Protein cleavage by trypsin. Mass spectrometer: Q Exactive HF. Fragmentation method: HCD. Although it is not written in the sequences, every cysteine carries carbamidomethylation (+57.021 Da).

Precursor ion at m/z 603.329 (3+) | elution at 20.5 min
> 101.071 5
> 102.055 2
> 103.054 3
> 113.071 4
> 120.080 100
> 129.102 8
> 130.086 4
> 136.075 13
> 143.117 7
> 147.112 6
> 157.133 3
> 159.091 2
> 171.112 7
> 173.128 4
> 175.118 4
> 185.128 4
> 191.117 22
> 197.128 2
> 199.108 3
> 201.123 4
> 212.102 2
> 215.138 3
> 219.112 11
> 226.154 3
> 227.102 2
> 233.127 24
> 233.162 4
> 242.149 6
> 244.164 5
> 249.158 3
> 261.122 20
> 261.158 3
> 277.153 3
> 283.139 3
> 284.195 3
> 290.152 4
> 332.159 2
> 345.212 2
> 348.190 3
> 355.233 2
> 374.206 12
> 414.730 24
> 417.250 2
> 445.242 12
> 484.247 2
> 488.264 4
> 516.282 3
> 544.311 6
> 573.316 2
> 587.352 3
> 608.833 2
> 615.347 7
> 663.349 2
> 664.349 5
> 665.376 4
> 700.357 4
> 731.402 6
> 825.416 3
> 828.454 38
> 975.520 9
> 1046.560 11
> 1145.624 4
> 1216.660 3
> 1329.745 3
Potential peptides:
1. FAPYLAVAFPETRPTK: good, 95%
Molecular formula: C87H130N20O22; Bond coverage: 10 of 15; Measured neutral mass: 1806.965 Da; Stretches of unproven order: F1-A2, P3-Y4, E11-R13, P14-T15
Identified fragments: [(102.055, "imm. E"), (120.080, "imm. F"), (129.102, "y1-H2O"), (130.086, "y1-NH3"), (136.075, "imm. Y"), (143.117, "internal AV-CO"), (147.112, "y1"), (157.133, "internal LA-CO"), (171.112, "internal AV"), (185.128, "internal LA"), (191.117, "a2"), (199.108, "internal PT"), (219.112, "b2"), (227.102, "internal PE"), (233.127, "internal PY-CO"), (242.149, "internal AVA"), (249.158, "internal YL-CO"), (261.122, "internal PY"), (277.153, "internal YL"), (284.195, "internal LAV"), (332.159, "internal APY"), (345.212, "y3"), (348.190, "internal YLA"), (355.233, "internal LAVA"), (374.206, "internal PYL"), (414.730, "y7²⁺"), (445.242, "internal APYL"), (484.247, "internal PETR"), (488.264, "y8²⁺"), (544.311, "internal PYLAV"), (573.316, "y10²⁺"), (608.833, "y11²⁺"), (615.347, "internal PYLAVA"), (663.349, "b6"), (665.376, "y12²⁺"), (731.402, "y6"), (828.454, "y7"), (975.520, "y8"), (1046.560, "y9"), (1145.624, "y10"), (1216.660, "y11"), (1329.745, "y12")]